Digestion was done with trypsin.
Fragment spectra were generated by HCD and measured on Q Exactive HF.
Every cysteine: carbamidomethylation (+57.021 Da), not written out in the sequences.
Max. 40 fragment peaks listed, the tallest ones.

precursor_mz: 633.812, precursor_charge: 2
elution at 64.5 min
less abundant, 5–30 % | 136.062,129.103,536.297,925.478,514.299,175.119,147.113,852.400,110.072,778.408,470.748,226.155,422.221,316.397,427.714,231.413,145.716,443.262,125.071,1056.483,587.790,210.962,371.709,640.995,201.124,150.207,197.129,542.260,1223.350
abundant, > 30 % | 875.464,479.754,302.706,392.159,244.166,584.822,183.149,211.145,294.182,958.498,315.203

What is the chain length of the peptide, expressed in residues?
11 residues long.

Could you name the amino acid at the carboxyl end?
Lysine [K].

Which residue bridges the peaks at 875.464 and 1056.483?
Here the gap is 181.019, a match for threonine (T) with phosphorylation with its residue mass of 181.014.

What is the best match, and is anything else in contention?
1. PLT(+79.97)PTYAQAPK	0.99

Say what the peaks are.
- y8, 875.46
- y9-H3PO4++, 479.75
- b3, 392.16
- y2, 244.17
- p-H3PO4++, 584.82
- a2, 183.15
- b2, 211.15
- b3-H3PO4, 294.18
- y9-H3PO4, 958.50
- y3, 315.20
- y1-H2O, 129.10
- y10-H3PO4++, 536.30
- b9-H3PO4, 925.48
- y5, 514.30
- y1, 147.11
- y7, 778.41
- y2-H2O, 226.16
- y4, 443.26
- y9, 1056.48

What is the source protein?
Actin-binding LIM protein 1 (ABLIM1, O14639), residues 500 to 510.